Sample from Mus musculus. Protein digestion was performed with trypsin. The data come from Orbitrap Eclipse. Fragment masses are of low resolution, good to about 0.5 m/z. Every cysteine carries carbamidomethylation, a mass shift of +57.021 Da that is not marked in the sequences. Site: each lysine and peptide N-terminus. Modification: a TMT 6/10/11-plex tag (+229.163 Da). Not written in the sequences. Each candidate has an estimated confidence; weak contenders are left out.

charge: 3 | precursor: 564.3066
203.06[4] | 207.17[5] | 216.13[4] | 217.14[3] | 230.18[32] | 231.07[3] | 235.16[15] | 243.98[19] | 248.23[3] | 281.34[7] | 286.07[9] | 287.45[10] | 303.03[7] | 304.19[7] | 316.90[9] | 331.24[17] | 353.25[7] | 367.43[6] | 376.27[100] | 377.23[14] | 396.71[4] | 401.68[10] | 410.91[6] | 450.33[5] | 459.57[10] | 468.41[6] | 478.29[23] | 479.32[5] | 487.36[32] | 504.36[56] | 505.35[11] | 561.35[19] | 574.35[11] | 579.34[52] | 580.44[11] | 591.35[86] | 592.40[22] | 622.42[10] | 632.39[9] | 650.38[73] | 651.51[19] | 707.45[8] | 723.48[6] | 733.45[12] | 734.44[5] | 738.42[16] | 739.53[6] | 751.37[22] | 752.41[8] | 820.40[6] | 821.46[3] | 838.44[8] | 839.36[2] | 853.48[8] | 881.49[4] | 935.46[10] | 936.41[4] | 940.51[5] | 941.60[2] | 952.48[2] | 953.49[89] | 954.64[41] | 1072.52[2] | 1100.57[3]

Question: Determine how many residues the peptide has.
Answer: Its length is 11 residues.

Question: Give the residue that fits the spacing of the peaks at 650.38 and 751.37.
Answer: For a gap of 100.99, the match is threonine (T), with residue mass 101.05.

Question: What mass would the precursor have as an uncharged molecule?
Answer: That works out to 1689.898 Da: (m/z − 1.00728) × 3.

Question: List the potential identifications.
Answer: TFTATSDFSQK (firm, 99%)

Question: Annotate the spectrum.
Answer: 376.27: y1, 953.49: b7, 591.35: y3, 650.38: b4, 504.36: y2, 579.34: b3, 954.64: b7 isotope, 487.36: y2-NH3, 478.29: b2, 592.40: y3 isotope, 751.37: b5, 561.35: b3-H2O, 651.51: b4 isotope, 331.24: b1, 738.42: y4, 377.23: y1 isotope, 733.45: b5-H2O, 574.35: y3-NH3, 580.44: b3 isotope, 505.35: y2 isotope, 622.42: a4, 935.46: b7-H2O, 632.39: b4-H2O, 752.41: b5 isotope, 838.44: b6, 853.48: y5, 410.91: b6-H2O++, 820.40: b6-H2O, 468.41: b7-H2O++, 739.53: y4 isotope, 479.32: b2 isotope, 940.51: y6, 450.33: a2, 734.44: b5-H2O isotope, 936.41: b7-H2O isotope, 1100.57: b8, 821.46: b6-H2O isotope, 839.36: b6 isotope, 941.60: y6 isotope

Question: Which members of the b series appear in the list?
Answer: b1, b2, b3, b4, b5, b6, b7 and b8.

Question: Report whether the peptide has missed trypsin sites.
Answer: None.